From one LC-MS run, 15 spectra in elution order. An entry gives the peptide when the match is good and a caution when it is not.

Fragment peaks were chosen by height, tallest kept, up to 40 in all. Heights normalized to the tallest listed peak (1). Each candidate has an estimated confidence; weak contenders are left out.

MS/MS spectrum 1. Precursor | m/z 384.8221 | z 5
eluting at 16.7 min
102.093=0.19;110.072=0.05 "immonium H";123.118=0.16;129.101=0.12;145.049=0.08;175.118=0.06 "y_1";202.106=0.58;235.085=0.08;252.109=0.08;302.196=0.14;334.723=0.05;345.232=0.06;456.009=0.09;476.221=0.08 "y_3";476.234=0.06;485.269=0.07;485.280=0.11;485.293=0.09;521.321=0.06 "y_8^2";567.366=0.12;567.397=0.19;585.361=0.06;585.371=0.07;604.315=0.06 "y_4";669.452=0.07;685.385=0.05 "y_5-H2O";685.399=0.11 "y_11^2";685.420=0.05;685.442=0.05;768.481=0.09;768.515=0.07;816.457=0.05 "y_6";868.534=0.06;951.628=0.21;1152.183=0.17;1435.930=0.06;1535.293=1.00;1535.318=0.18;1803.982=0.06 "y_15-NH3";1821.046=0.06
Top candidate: VNHVTLSQPKIVKWDR (90%)

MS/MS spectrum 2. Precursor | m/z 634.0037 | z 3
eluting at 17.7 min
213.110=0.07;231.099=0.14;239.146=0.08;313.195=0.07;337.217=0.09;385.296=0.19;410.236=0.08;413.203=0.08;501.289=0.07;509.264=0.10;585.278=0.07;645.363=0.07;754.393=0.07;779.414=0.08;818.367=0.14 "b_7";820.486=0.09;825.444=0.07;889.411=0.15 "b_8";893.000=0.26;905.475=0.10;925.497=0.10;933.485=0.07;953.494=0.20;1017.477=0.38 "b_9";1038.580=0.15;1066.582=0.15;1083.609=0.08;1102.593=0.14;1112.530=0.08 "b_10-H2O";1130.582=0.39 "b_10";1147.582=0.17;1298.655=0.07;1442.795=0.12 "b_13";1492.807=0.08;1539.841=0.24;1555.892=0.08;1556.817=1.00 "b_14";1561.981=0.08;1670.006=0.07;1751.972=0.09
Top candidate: EIRQM[+15.9949]SGAQIKIANPVE (90%)

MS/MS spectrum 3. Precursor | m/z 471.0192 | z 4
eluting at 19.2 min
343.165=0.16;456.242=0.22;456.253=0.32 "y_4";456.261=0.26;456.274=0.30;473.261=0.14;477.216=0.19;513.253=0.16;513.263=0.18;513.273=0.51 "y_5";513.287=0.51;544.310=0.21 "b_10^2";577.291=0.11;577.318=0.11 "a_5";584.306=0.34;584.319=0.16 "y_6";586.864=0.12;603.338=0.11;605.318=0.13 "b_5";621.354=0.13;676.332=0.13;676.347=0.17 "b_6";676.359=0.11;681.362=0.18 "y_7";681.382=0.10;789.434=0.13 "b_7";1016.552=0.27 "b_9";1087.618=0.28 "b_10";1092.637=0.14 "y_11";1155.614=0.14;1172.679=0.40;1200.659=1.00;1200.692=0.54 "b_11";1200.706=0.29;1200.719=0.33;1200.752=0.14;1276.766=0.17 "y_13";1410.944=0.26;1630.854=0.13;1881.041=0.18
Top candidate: ADRYVAIARALPAGPRPS (99%)

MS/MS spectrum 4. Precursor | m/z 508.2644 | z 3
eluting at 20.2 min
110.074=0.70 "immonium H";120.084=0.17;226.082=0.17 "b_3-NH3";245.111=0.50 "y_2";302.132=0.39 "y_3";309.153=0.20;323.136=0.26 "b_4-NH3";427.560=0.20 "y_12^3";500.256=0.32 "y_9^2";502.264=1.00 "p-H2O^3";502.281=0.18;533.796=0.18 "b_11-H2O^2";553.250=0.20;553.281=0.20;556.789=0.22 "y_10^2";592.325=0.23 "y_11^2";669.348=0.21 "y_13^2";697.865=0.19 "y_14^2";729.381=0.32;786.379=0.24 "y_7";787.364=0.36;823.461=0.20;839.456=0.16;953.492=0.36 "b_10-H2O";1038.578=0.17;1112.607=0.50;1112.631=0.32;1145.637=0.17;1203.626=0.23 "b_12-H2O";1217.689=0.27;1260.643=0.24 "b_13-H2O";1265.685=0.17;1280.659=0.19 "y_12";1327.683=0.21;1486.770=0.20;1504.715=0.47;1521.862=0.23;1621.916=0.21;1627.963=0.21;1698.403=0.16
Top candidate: QGGPALGRSFLHGPE (99%)

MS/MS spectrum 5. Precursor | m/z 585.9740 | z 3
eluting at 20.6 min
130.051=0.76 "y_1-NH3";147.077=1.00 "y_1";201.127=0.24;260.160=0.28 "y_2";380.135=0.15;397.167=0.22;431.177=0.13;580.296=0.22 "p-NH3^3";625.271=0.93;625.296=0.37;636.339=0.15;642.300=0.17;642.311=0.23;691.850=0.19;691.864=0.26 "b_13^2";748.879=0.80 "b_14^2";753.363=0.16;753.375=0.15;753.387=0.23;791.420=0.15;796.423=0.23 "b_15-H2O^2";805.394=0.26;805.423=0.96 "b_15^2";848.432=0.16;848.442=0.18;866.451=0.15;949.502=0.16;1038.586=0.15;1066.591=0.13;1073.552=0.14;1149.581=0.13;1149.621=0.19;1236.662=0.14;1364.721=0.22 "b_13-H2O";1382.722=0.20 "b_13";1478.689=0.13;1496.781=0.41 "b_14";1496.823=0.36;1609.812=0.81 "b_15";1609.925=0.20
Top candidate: AAAKYYDAIACLKNLQ (60%); RDELRGAQEVGERLQ (5%); something unlisted (35%)

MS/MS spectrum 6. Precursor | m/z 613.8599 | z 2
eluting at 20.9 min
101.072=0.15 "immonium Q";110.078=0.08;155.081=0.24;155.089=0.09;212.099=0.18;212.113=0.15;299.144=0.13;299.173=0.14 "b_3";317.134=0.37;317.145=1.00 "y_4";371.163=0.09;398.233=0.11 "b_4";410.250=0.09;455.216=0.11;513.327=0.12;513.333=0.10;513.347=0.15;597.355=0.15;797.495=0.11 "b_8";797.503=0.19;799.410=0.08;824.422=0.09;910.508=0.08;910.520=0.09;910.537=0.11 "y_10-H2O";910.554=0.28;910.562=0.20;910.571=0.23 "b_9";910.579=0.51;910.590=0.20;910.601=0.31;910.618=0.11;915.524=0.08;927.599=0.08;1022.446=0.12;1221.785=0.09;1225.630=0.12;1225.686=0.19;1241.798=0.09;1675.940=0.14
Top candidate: LGQVKASLLPGGS (90%)

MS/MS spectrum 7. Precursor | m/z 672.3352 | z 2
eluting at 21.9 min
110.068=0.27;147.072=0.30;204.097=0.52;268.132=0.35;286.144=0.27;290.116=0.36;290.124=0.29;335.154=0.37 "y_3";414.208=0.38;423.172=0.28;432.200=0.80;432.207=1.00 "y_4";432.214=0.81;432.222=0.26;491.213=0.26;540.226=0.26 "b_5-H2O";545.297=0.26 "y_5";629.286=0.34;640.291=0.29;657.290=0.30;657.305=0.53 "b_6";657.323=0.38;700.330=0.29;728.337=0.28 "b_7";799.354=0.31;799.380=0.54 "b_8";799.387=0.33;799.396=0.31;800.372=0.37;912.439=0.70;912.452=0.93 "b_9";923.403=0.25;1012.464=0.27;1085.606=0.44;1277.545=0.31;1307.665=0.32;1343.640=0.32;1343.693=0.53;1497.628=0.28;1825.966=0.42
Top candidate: HDASFVAAIPSTQ (90%)

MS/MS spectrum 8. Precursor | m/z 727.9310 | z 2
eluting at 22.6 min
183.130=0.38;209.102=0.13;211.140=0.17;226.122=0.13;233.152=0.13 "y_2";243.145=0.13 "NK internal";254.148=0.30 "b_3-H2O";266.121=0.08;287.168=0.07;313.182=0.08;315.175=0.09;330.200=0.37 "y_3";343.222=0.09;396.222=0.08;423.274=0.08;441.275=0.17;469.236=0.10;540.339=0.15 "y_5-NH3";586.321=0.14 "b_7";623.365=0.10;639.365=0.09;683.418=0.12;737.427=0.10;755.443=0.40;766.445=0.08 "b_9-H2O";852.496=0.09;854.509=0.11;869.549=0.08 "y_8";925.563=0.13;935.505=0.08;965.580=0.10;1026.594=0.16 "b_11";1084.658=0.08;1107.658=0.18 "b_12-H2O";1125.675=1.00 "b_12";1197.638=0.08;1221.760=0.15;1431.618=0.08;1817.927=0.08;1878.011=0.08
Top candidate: VTAVGSAVVNKVPLT (90%)

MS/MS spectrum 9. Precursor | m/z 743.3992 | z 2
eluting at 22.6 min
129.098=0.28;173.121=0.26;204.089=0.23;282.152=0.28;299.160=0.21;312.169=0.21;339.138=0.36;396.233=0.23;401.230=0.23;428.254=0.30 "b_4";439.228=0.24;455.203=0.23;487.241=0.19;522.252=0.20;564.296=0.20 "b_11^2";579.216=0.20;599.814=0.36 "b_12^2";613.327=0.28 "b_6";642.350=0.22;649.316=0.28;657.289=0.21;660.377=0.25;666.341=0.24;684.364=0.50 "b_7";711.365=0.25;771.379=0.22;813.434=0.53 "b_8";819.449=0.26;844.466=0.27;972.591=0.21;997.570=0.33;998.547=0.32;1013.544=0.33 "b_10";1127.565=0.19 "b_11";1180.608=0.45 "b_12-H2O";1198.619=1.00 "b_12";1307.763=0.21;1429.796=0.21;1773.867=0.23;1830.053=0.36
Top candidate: AEKVANAESLNAIGV (90%)

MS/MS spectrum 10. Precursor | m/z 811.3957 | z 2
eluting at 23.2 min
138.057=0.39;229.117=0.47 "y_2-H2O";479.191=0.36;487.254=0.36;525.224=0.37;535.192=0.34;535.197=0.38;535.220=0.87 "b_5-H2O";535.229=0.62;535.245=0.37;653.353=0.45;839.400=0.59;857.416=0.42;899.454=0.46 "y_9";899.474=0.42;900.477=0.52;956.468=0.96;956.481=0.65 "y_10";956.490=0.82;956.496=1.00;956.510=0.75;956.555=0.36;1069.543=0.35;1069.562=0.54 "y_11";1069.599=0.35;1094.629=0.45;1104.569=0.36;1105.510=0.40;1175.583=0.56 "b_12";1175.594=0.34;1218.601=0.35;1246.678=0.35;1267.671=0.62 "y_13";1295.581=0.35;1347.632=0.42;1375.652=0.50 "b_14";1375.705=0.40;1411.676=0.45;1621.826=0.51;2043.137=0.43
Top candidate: [-17.0265]-QQDPTLGGPARAAEEV (90%)

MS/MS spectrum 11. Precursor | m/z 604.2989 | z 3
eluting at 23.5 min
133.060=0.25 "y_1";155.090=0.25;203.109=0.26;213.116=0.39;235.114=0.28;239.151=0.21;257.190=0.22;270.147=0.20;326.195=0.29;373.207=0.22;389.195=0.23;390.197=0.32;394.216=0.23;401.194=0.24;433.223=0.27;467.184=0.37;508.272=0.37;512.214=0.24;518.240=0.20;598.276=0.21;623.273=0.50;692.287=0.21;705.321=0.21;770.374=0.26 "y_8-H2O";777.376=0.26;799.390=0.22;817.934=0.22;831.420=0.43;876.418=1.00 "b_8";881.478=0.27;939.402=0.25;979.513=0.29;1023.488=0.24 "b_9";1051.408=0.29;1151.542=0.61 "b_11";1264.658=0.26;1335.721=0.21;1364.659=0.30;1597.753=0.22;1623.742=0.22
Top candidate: VPDHQDIAFGALQQGTN (90%)

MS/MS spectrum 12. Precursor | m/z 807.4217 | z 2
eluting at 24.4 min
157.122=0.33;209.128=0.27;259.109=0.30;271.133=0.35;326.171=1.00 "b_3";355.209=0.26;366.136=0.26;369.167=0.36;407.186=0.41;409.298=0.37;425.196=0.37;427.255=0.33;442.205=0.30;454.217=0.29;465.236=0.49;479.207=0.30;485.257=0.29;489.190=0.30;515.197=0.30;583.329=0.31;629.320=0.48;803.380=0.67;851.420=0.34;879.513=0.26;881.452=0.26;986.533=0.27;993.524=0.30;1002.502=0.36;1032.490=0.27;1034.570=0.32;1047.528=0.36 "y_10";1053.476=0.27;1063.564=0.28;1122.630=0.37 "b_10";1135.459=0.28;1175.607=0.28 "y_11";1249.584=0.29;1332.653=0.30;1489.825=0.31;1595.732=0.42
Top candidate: LPDLQEGKIQAISDS (90%)

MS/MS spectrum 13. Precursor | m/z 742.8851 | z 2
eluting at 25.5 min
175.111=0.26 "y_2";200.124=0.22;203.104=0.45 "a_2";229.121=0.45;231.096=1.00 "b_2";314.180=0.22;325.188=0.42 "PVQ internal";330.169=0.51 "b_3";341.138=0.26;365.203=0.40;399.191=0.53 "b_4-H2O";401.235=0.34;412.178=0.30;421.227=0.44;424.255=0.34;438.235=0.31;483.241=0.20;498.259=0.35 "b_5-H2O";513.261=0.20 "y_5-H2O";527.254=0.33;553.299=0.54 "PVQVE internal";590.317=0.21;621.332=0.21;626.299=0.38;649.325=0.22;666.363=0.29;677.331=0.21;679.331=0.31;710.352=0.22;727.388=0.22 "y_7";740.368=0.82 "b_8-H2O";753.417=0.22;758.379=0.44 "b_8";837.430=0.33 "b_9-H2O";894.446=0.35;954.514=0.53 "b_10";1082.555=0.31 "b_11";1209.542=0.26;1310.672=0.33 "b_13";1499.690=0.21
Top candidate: TEVSVGANPVQVEVG (90%)

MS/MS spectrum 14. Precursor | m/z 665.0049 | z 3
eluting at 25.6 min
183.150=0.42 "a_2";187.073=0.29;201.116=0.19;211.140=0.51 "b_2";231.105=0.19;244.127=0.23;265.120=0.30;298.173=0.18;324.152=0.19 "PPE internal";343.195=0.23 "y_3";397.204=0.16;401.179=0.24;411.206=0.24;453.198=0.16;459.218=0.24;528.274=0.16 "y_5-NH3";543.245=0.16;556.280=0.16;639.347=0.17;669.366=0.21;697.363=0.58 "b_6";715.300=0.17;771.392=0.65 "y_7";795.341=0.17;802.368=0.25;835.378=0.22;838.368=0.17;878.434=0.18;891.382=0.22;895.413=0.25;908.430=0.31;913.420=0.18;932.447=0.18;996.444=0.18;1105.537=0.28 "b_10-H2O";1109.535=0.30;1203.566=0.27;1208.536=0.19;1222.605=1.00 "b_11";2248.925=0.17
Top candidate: LPPPEYPNQSVPETTPLN (60%); something unlisted (40%)

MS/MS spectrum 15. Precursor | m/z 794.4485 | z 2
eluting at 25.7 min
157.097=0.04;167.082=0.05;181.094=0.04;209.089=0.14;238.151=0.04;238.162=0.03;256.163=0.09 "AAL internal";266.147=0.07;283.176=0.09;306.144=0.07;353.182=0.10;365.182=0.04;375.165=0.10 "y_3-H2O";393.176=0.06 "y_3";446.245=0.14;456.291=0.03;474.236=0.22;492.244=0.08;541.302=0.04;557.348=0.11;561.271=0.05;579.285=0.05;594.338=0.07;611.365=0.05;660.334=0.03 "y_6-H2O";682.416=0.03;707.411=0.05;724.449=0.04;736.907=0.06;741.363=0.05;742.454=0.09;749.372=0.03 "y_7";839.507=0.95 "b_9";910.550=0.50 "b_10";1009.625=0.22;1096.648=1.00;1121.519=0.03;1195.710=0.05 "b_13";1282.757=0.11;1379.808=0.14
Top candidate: ASLGLRVAAALTAMDK (60%); something unlisted (40%)

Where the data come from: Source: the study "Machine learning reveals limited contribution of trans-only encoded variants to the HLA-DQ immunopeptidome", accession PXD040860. Source organism: Homo sapiens. Digestion enzyme: none used. The instrument used was TripleTOF 5600.